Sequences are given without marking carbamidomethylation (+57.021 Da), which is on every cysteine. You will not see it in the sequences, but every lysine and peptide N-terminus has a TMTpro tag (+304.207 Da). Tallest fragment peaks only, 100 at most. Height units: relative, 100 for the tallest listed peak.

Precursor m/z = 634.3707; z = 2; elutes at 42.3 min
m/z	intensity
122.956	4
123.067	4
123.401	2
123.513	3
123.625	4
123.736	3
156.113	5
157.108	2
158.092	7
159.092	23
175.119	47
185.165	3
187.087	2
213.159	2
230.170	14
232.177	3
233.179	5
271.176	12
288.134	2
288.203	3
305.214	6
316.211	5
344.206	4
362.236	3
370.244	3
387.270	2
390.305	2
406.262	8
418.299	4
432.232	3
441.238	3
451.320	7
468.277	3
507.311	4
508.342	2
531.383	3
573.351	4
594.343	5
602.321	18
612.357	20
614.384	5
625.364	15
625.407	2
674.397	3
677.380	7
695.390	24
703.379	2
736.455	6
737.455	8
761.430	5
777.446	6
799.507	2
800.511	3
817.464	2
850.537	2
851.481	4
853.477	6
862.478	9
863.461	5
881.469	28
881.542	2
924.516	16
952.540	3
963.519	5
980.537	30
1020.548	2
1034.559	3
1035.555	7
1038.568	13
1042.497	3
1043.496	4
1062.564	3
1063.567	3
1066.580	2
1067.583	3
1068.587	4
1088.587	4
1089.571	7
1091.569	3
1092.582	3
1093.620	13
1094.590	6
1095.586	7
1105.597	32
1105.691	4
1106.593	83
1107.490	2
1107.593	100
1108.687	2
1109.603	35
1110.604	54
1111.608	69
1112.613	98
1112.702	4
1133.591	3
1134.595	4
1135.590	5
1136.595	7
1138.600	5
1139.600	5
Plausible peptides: {"TTSTWVLR": 0.99}
PTMs: only the fixed ones | Formula: C51[13C]7H95N13[15N]2O16 | Calculated mass: 1266.7257 Da | Share of listed intensity explained: 26% | Bonds covered: 7 of 7 | Source protein: Fas apoptotic inhibitory molecule 1 (Faim, Q9WUD8) | Position in protein: 96-103 | Protein's organism: Mus musculus
Fragment annotation: 175.119: y1 | 288.203: y2 | 387.270: y3 | 573.351: y4 | 674.397: y5 | 761.430: y6 | 862.478: y7 | 406.262: b1 | 507.311: b2 | 594.343: b3 | 695.390: b4 | 881.469: b5 | 980.537: b6 | 1093.620: b7 | 157.108: y1-H2O | 158.092: y1-NH3 | 271.176: y2-NH3 | 370.244: y3-NH3 | 677.380: b4-H2O | 863.461: b5-H2O | 853.477: a5 | 952.540: a6 | 625.364: precursor-H2O^2 | 159.092: imm(W) | 305.214: tag ion

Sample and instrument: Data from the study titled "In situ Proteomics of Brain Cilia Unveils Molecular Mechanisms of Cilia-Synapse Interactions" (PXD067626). Organism: Mus musculus. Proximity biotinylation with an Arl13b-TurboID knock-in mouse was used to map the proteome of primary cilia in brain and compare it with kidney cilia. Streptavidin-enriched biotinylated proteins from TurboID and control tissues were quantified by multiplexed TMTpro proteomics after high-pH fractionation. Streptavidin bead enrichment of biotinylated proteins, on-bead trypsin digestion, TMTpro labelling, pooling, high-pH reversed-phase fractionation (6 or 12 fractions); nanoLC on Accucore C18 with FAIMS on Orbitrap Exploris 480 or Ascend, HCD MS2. Sample details: extract: streptavidin-enriched biotinylated proteins; fraction: fraction 10. Digested with trypsin. The data were collected using HCD fragmentation.